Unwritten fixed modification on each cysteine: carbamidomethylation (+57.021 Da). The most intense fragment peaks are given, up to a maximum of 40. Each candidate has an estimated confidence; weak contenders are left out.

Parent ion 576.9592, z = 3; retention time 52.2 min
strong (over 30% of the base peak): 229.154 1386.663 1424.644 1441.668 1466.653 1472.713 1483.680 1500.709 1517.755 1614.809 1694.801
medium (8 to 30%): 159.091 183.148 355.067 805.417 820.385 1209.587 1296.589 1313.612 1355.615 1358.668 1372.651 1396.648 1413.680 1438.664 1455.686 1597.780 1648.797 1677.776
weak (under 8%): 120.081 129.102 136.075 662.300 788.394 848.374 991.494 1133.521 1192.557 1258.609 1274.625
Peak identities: 229.154: y2+ +PI, 805.417: y6+, 991.494: y7+ +W, 1274.625: y9+ +PW, 1517.755: y11+ +SR, 1614.809: y12+ +P, 1209.587: b9+, 1372.651: b10+ +Y, 1500.709: b11+ +Q, 788.394: y6-NH3+, 1192.557: b9-NH3+, 1355.615: b10-NH3+, 1483.680: b11-NH3+, 1472.713: a11+, 136.075: Imm-Y, 159.091: Imm-W
Putative peptide: NPSRPWWERYQPI
Match confidence: 99%
Mods: none; Calculated monoisotopic mass: 1727.8532 Da; Bond coverage: 8 of 12; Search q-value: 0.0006; Observed mass: 1727.856 Da

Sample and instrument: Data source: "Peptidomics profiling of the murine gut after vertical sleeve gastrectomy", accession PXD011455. The sample analysed here came from Mus musculus. Sample details: extract: 80% acetonitrile supernatant, HLB solid phase extraction, reduced and alkylated peptides. Sample preparation did not include digestion with a protease. The mass spectrometer was Q Exactive.